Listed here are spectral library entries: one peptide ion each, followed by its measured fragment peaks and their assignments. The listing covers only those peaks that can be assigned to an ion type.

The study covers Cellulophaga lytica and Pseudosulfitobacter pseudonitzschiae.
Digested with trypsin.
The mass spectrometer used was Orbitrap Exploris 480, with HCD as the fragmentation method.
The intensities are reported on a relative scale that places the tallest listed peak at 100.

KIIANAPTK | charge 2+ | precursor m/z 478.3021
(101.108, 8) [a1],(129.102, 100) [y1-H2O],
(130.086, 20) [y1-NH3],(147.113, 33) [y1],
(248.161, 8) [y2],(345.215, 6) [y3],
(601.332, 8) [y6],(714.414, 19) [y7],
(827.494, 6) [y8]
Posterior probability: 0.99